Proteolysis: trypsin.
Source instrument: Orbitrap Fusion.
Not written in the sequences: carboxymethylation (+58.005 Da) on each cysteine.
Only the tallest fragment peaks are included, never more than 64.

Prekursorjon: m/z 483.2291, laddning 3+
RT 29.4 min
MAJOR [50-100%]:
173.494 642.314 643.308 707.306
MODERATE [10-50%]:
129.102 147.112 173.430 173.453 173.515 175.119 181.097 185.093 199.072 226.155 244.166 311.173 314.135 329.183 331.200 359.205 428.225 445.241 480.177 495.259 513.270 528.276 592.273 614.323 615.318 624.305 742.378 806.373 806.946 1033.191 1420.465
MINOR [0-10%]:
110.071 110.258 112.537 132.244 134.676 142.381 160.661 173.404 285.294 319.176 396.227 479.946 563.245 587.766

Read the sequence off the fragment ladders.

Precursor at m/z 483.2291 and 3+, hence neutral mass 1446.665 Da.

Here is the y series, read from the C-terminus and starting from water plus a proton (19.018):
y1 147.112: +128.094 = K
y2 244.166: +97.054 = P
y3 331.200: +87.034 = S
y4 445.241: +114.041 = N
y5 592.273: +147.032 = M(+15.99)
y6 707.306: +115.033 = D
y7 806.373: +99.067 = V
Subtracting the last y ion from MH+: 641.30 = unidentified residues

b series, N-terminal residue first, counted from a proton (1.007):
b? 329.183: +328.176 = unidentified residues
b? 513.270: +184.087 = a gap that may be P + S (this step gives no order)
b? 642.314: +129.044 = E

Partial sequence: <gap 328.176><gap 184.087>EVDM[Oxidation]NSPK.

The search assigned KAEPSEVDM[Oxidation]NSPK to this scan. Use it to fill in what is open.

- KAE: calculated 328.175, observed 328.176
- PS: calculated 184.085, observed 184.087
Its calculated mass is 1446.666 Da, and the precursor gives 1446.665.

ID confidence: 99%
Peaks accounted for: y6-64 (643.308), b6 (642.314), y6 (707.306), y1-18 (129.102), y2 (244.166), b3 (329.183), b5-18 (495.259), y7-64 (742.378), b6-18 (624.305), y4 (445.241), y5 (592.273), y3 (331.200), b5 (513.270), y7 (806.373), int. EPS (314.135), y5-64 (528.276), b3-18 (311.173), y1 (147.112), y2-18 (226.155)